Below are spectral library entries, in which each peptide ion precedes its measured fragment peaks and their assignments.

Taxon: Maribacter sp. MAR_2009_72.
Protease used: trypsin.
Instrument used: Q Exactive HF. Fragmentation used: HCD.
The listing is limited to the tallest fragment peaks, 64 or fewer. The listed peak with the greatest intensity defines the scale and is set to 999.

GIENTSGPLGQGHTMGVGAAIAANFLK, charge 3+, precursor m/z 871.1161
183.150 78
216.098 241 internal-NT
226.082 231 internal-EN-H2O
244.093 232 internal-EN
260.197 129 y2
300.156 165 b3
309.119 79
327.130 209 internal-ENT-H2O
345.140 106 internal-ENT
407.266 200 y3
470.224 78
497.234 68 b5-H2O
498.219 83 b5-NH3
515.247 171 b5
521.309 257 y4
584.269 130 b6-H2O
585.250 111 b6-NH3
592.347 338 y5
641.290 78 b7-H2O
642.269 86 b7-NH3
663.384 546 y6
768.351 86
776.469 320 y7
779.409 78 y16 2+
834.427 69
835.416 126
847.507 334 y8
862.949 102 y18-H2O 2+
879.417 84
918.544 176 y9
936.444 66
966.457 80
968.018 86 y20-H2O 2+
968.514 145 y20-NH3 2+
975.562 999 y10
977.024 527 y20 2+
978.501 114
996.529 93 y21-H2O 2+
997.026 141 y21-NH3 2+
1005.534 722 y21 2+
1035.503 87
1040.040 141 y22-H2O 2+
1040.544 208 y22-NH3 2+
1049.050 701 y22 2+
1074.650 120
1075.631 69
1099.575 264 y23 2+
1122.539 112
1131.654 577 y12
1148.089 226 y24-NH3 2+
1148.573 164
1156.603 242 y24 2+
1204.091 79
1212.116 72 y25-H2O 2+
1212.614 165 y25-NH3 2+
1221.124 101 y25 2+
1221.617 201 y25 2+ isotope
1222.602 67
1262.694 339 y13
1363.738 349 y14
1500.812 128 y15
1501.796 67
1557.830 214 y16
1742.898 71 y18
P(correct): 0.99

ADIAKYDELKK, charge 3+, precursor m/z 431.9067
110.071 181
115.086 58
120.081 158
129.091 50
129.102 999 y1-H2O
130.086 181 y1-NH3
136.075 92 immonium Y
141.065 268
141.102 71
143.118 117
147.112 409 y1
157.134 48
159.076 193 a2
169.097 90
173.092 94
175.118 134
185.128 38
187.071 178 b2
187.144 215
195.088 38
200.139 142
201.123 161
204.135 49
213.371 51
229.118 68
242.187 38
252.108 46
253.148 136
260.197 180
275.207 95 y2
276.167 134
304.088 41
315.202 106
329.671 40
338.679 54
341.192 41
346.677 140
351.142 63
375.183 59
375.689 40
380.235 48
408.139 55 internal-YDE
420.199 113
422.231 54
422.730 61
462.262 149 y7 2+
478.225 44 internal-AKYD
488.774 37 y8-H2O 2+
497.780 256 y8 2+
533.286 39
540.277 68
554.324 170 y9 2+
580.278 57
611.836 163 y10 2+
632.358 82 y5
649.324 46
679.361 41
749.353 44
758.450 54
759.458 102
777.397 47
795.423 303 y6
923.517 70 y7
994.545 92 y8
P(correct): 0.99